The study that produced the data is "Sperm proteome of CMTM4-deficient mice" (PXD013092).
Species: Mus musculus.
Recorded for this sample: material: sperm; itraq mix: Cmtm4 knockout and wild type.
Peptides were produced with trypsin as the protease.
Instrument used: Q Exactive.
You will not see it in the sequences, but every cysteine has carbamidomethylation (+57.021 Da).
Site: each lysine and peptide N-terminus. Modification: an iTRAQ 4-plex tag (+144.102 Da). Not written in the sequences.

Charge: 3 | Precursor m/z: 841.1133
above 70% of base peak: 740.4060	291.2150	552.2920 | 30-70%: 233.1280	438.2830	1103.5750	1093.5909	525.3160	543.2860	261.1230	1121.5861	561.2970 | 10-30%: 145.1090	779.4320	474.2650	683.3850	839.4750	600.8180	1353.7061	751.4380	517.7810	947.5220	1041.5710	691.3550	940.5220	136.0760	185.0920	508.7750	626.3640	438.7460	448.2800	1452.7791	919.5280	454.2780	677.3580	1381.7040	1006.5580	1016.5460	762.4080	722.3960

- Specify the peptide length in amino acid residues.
  Number of residues: 21.

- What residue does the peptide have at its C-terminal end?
  That is lysine (K).

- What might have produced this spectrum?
  FRPSFPASSPYVTTVGGTSFK (prob. 0.99)

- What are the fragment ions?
  136.08	immonium Y
145.11	whole tag
185.09	int PS
233.13	int PY-CO
261.12	int PY
291.22	y1
438.28	y2
438.75	b6^2+
448.28	b2
474.27	b7^2+
508.78	b8-H2O^2+
517.78	b8^2+
525.32	y3
552.29	b9-H2O^2+
561.30	b9^2+
600.82	b10-H2O^2+
626.36	y4
683.39	y5
691.36	b11^2+
722.40	y6-H2O
740.41	y6
751.44	a5
762.41	b5-NH3
779.43	b5
839.48	y7
919.53	a7
940.52	y8
947.52	b7
1016.55	b8-H2O
1041.57	y9
1093.59	a9
1103.58	b9-H2O
1121.59	b9
1353.71	a11
1381.70	b11